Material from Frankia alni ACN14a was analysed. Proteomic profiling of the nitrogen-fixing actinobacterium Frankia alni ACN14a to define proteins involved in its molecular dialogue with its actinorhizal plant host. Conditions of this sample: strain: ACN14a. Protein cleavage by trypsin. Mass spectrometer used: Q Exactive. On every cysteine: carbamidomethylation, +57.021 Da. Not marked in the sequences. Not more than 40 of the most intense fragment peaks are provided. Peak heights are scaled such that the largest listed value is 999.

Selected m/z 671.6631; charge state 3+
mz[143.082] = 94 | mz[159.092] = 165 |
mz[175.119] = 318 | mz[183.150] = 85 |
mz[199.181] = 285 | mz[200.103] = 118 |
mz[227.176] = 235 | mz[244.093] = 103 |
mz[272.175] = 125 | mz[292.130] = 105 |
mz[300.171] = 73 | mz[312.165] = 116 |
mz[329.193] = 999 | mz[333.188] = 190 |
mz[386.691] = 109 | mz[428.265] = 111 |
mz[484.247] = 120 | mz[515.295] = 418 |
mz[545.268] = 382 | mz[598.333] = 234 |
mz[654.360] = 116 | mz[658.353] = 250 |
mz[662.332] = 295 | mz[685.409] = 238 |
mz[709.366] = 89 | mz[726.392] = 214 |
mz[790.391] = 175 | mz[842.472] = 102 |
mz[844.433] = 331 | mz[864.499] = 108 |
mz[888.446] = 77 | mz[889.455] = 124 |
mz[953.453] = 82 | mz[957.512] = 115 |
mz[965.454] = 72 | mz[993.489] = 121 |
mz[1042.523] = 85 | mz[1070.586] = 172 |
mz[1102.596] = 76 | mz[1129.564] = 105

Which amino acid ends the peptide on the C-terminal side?
Arginine, R.

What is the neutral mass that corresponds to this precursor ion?
By the relation M = (m/z − 1.00728) × 3, M is 2011.967 Da.

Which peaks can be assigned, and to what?
329.193 [y3] | 515.295 [y5] | 175.119 [y1] | 662.332 [y6] | 199.181 [a2] | 227.176 [b2] | 598.333 [y6-CH4SO] | 726.392 [y7-CH4SO] | 790.391 [y7] | 889.455 [y8-CH4SO] | 200.103 [int. AQ] | 312.165 [y3-NH3] | 428.265 [y4] | 386.691 [y7-H2O^2] | 292.130 [int. YQ] | 1042.523 [b10-H2O] | 953.453 [y8] | 888.446 [b8]

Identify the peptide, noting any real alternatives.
{"LLAQFAEDATYQM(ox)SVPGR": "99%"}

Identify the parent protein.
Terpene synthesis protein (FRAAL5491, Q0REI6), residues 28 to 45.

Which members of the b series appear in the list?
b2 and b8.